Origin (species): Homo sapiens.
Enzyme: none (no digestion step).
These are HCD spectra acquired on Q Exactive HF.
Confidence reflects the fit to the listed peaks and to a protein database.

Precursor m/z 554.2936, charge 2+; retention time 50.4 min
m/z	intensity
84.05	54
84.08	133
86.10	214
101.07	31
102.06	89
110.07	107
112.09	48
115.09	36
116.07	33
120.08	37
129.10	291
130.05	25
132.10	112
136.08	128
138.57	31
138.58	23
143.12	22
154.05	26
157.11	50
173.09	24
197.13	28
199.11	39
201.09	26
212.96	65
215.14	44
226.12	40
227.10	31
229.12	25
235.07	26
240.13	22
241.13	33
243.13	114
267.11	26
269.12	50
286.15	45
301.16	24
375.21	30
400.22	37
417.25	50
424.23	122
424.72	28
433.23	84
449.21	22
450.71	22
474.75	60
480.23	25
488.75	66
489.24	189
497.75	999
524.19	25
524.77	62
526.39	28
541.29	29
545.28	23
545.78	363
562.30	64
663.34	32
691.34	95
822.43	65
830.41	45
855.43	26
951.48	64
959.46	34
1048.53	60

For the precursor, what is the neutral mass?
Subtract 1.00728 from the m/z and multiply the result by 2: 1106.573 Da.

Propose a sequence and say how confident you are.
REYLEREL
Match confidence: almost certain
Alternative assignments: n/a

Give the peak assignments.
  84.05 immonium E-H2O
  86.10 immonium L/I
  102.06 immonium E
  112.09 immonium R-NH3
  132.10 y1
  136.08 immonium Y
  243.13 y2-H2O
  269.12 b2-NH3
  286.15 b2
  400.22 y3-NH3
  417.25 y3
  424.23 b6²⁺
  449.21 b3
  480.23 b7-NH3²⁺
  488.75 b7²⁺
  545.28 prec-H2O²⁺
  545.78 prec-NH3²⁺
  562.30 b4
  663.34 a5
  691.34 b5
  822.43 y6
  830.41 b6-NH3
  951.48 y7
  959.46 b7-NH3